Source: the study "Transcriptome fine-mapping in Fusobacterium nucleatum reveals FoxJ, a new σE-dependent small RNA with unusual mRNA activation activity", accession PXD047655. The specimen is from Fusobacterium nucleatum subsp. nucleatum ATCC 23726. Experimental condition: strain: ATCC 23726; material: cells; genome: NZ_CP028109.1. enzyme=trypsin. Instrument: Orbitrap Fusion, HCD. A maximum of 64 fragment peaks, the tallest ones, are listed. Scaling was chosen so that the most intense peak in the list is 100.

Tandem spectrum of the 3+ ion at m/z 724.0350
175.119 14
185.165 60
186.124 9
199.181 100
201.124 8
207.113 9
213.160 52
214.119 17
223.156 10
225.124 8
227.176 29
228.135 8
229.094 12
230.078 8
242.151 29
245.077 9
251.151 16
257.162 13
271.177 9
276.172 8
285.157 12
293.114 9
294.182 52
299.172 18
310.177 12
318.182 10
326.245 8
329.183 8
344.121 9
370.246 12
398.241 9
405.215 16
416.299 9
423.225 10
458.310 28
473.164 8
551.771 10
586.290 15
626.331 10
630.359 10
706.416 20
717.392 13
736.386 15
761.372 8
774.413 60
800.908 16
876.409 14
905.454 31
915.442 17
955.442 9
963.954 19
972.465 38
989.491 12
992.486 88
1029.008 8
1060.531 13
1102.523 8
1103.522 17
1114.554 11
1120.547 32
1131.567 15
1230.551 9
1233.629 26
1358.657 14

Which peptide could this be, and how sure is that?
LLNNDELMIRDEKYEFK - secure

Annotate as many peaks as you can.
199.18 a2, 227.18 b2, 276.17 y2-H2O, 294.18 y2, 344.12 int(NND), 405.22 y3-H2O, 423.23 y3, 473.16 int(NNDE), 586.29 y4, 736.39 y11++, 800.91 y12++, 915.44 y14++, 963.95 y15-NH3++, 972.47 y15++, 1029.01 y16++, 1114.55 y8
Likely co-fragmented peptide: VILQSMGSGDVLAR/2 at m/z 723.39, with 175.12 y1, 213.16 b2, 326.25 b3, 458.31 y4, 630.36 y6, 717.39 y7, 774.41 y8, 905.45 y9, 992.49 y10, 1120.55 y11, 1233.63 y12